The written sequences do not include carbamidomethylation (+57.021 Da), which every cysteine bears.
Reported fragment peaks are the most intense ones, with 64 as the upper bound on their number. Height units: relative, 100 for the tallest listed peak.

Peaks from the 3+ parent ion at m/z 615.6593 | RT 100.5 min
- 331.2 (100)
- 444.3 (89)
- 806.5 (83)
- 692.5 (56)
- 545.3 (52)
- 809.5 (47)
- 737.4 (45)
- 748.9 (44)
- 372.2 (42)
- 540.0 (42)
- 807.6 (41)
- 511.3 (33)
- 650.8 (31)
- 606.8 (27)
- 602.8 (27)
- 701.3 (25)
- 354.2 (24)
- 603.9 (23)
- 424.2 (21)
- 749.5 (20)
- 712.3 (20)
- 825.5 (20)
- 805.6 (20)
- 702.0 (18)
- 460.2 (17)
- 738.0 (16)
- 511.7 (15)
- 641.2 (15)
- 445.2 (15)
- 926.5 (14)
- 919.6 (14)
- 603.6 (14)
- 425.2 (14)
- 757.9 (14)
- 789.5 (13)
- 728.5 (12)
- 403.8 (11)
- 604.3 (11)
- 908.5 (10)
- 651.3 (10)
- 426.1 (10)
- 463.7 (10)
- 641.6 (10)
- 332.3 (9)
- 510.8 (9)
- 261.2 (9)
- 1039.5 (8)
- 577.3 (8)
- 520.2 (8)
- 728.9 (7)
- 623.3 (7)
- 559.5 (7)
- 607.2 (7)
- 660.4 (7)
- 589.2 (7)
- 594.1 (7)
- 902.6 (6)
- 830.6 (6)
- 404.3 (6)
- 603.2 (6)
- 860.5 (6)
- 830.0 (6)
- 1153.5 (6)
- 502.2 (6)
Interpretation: ADGQPATALTLNFTLPSK
Probability correct: 0.99
Modified residues: none; Theoretical neutral mass: 1843.9680 Da; Error: -6.4 ppm; Bonds covered: 11 of 17; From protein: ATP synthase F1 complex delta/epsilon subunit N-terminal domain-containing protein (AB1Y20_002519, A0AB34JAM8); Protein positions: 28-45; Taxon: Prymnesium parvum; Measured neutral mass: 1843.956 Da; Specificity: one end was not made by the enzyme
What each peak is: y(3) at 331.2 | y(4) at 444.3 | y(7) or b(16)^2 at 806.5 | y(6) at 692.5 | y(5) at 545.3 | y(14)^2 at 737.4 | b(15)-H2O^2 at 748.9 | b(4) at 372.2 | b(13)^2 at 650.8 | y(11)^2 at 602.8 | b(14)^2 at 701.3 | b(4)-H2O at 354.2 | b(8) at 712.3 | b(9) at 825.5 | b(7) at 641.2 | y(4)+i at 445.2 | b(10) at 926.5 | y(8) at 919.6 | b(15)^2 at 757.9 | y(7)-NH3 at 789.5 | y(14)-H2O^2 at 728.5 | y(7)^2 at 403.8 | b(10)-H2O at 908.5 | b(10)^2 at 463.7 | y(9)^2 at 510.8 | b(11) at 1039.5 | b(12)^2 at 577.3 | b(11)^2 at 520.2 | b(7)-H2O at 623.3 | y(11)-H2O^2 at 594.1 | y(8)-NH3 at 902.6 | y(16)^2 at 830.0 | b(12) at 1153.5

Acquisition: Species: Prymnesium parvum. The enzyme used for digestion was trypsin. For these measurements the instrument was Orbitrap Fusion and fragmentation was done by CID. MS2 resolution: low (0.5 m/z tolerance).